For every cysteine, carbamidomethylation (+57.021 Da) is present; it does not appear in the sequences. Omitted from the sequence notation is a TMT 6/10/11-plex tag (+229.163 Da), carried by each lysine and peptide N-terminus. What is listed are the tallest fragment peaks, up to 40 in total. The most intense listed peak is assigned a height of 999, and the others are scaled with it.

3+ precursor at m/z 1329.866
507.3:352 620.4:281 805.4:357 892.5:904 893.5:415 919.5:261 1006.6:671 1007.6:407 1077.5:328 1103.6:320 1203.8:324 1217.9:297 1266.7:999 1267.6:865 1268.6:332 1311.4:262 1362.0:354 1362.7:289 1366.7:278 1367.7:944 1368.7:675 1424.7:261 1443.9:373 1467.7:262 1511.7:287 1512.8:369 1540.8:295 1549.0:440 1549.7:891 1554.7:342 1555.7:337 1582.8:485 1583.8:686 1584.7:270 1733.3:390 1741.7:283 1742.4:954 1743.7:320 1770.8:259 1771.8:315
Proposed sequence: VCECNPNYTGSACDCSLDTSTCEASNGQICN[Deamidated]GR
P(correct): 0.90
Other contenders: none found
Modifications: deamidation on N31; Formula: C150[13C]4H244N47[15N]O64S6; Protein's organism: Homo sapiens; Residues whose order the peaks leave open: V1-N5, P6-N7, C13-L17, D18-T19, C22-E23, G27-Q28, C30-R33
Fragment assignments: 507.3 y4, 620.4 y5, 805.4 y7, 892.5 b5, 893.5 b5 13C, 919.5 y8, 1006.6 y9, 1007.6 y9 13C, 1077.5 y10, 1103.6 b7, 1203.8 y21++, 1217.9 b19++, 1266.7 b8, 1267.6 b8 13C, 1311.4 y24++ or b21++, 1362.0 y25++, 1366.7 y12, 1367.7 b9, 1368.7 b9 13C, 1424.7 b10, 1467.7 y13, 1511.7 b11, 1549.0 y28++, 1554.7 y14, 1555.7 y14 13C, 1582.8 b12, 1770.8 y16, 1771.8 y16 13C

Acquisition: Sample source (organism): Homo sapiens. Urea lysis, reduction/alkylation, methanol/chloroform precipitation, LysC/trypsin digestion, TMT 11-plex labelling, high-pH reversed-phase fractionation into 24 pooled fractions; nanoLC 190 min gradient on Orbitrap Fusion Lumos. Sample conditions: run type: fraction series; strain: Jurkat; material: cells; health: T-cell acute lymphoblastic leukemia cell line; time: 4 hours; tmt channels: vehicle (DMSO) x3, ALV1 1 µM, ALV2 1 µM; fraction: 16. Proteins were proteolysed with trypsin. Setup: Orbitrap Fusion Lumos, CID. Fragments were measured at unit resolution, so match them within 0.5 m/z.